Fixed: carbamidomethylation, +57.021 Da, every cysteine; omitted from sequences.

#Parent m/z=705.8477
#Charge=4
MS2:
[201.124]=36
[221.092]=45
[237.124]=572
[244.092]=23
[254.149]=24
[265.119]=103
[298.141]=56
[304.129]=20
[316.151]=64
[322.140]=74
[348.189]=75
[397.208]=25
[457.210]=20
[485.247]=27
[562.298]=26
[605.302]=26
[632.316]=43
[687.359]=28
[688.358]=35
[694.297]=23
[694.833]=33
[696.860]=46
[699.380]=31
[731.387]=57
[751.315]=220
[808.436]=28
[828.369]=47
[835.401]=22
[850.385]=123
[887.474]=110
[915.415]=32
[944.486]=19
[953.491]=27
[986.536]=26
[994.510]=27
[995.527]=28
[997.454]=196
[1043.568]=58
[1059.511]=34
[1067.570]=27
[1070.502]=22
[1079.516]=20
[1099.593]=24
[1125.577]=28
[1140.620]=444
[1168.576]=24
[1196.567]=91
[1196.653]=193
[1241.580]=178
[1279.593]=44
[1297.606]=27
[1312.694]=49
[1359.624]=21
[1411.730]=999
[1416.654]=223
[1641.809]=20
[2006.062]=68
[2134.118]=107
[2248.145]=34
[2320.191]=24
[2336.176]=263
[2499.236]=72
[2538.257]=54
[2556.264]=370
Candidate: TYGYSDGATTTRPTAHPGVGVVFHSGGK
Match confidence: highly likely
Other contenders: none
Mods: none | Organism: Streptomyces rimosus | Measured neutral mass: 2819.362 Da | Residues whose order the peaks leave open: T1-Y2, Y4-D6, G7-A8, T9-H16, G20-V21, S25-K28
Fragment assignments: 348.19 -> y4, 485.25 -> y5, 632.32 -> y6, 731.39 -> y7, 887.47 -> y9, 986.54 -> y10, 1043.57 -> y11, 1140.62 -> y12, 2006.06 -> y20, 2134.12 -> y22, 1067.57 -> y22++, 2499.24 -> y25, 2556.26 -> y26, 265.12 -> b2, 322.14 -> b3, 1168.58 -> b23++, 562.30 -> y12-NH3++, 944.49 -> y19-NH3++, 2538.26 -> y26-H2O, 304.13 -> b3-H2O, 237.12 -> a2, 221.09 -> int. YG, 244.09 -> int. DGA, 254.15 -> int. PGV

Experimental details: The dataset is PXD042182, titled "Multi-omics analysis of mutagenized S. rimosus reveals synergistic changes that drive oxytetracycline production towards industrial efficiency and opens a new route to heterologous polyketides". The sample material stems from Streptomyces rimosus subsp. rimosus. Digest: trypsin. Which instrument? Q Exactive HF. Processing: isotope clusters collapsed and converted to charge 1; other peaks left as measured.